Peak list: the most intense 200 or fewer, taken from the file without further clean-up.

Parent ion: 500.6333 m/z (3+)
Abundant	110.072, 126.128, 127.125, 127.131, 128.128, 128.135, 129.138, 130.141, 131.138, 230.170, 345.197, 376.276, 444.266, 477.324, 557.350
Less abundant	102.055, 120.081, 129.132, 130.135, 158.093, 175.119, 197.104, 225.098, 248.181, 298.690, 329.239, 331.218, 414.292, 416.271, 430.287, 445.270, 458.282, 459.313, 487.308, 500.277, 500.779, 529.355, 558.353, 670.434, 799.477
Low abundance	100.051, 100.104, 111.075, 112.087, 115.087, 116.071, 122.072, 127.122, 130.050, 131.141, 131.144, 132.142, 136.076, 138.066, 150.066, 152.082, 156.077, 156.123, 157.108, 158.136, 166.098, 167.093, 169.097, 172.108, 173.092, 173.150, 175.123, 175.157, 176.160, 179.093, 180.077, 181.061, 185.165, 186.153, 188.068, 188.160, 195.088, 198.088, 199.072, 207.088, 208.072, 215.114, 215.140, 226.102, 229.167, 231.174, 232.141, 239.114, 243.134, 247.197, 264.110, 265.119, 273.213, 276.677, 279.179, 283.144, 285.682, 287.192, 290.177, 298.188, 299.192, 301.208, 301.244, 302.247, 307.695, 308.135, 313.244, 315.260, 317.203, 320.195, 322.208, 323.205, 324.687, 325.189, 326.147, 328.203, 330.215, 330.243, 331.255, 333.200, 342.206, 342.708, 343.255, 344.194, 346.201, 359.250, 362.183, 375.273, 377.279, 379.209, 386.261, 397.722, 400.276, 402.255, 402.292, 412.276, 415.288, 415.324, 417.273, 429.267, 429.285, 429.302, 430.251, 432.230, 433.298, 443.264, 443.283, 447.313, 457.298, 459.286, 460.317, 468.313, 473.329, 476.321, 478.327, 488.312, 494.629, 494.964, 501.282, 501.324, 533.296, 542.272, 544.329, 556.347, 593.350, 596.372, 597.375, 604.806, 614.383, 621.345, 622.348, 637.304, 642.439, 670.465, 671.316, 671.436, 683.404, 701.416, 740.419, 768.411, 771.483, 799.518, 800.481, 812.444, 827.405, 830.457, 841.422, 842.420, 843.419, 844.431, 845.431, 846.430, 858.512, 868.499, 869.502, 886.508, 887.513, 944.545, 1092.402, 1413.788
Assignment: (+229.16)-DVLLESHTK(+229.16)
Confidence: almost certain
Other candidates: none found
Formula: C61[13C]8H116N14[15N]2O20; Theoretical neutral mass: 1498.8761 Da; Mass error: +1.3 ppm; Matched intensity: 75%; Bonds covered: 8 of 8; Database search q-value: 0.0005
Matched peaks: 102.055 [imm E]; 110.072 [imm H]; 111.075 [imm H iso1]; 126.128 [reporter]; 127.122 [reporter]; 127.125 [reporter]; 127.131 [reporter]; 128.128 [reporter]; 128.135 [reporter]; 129.132 [reporter]; 129.138 [reporter]; 130.135 [reporter]; 130.141 [reporter]; 131.138 [reporter]; 131.141 [reporter]; 131.144 [reporter]; 132.142 [reporter iso1]; 197.104 [internal-SH-CO]; 207.088 [internal-SH-H2O]; 215.140 [internal-LE-CO]; 225.098 [internal-SH]; 226.102 [internal-SH iso1]; 230.170 [whole tag]; 231.174 [whole tag iso1]; 239.114 [internal-HT]; 243.134 [internal-LE]; 298.690 [y3-H2O^2]; 299.192 [y3-H2O^2 iso1]; 307.695 [y3^2]; 308.135 [internal-SHT-H2O]; 317.203 [a1]; 326.147 [internal-SHT]; 342.206 [y4-H2O^2]; 342.708 [y4-H2O^2 iso1]; 345.197 [b1]; 346.201 [b1 iso1]; 359.250 [y1-NH3]; 376.276 [y1]; 377.279 [y1 iso1]; 416.271 [a2]; 417.273 [a2 iso1]; 444.266 [b2]; 445.270 [b2 iso1]; 459.313 [y2-H2O]; 460.317 [y2-H2O iso1]; 477.324 [y2]; 478.327 [y2 iso1]; 494.629 [prec-H2O^3]; 494.964 [prec-H2O^3 iso1]; 529.355 [a3]; 557.350 [b3]; 558.353 [b3 iso1]; 596.372 [y3-H2O]; 597.375 [y3-H2O iso1]; 614.383 [y3]; 642.439 [a4]; 670.434 [b4]; 671.436 [b4 iso1]; 683.404 [y4-H2O]; 701.416 [y4]; 771.483 [a5]; 799.477 [b5]; 800.481 [b5 iso1]; 812.444 [y5-H2O]; 830.457 [y5]; 858.512 [a6]; 868.499 [b6-H2O]; 869.502 [b6-H2O iso1]; 886.508 [b6]; 887.513 [b6 iso1]

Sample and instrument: Source species: Emiliania huxleyi. Protease: trypsin. Measured on Q Exactive HF (HCD).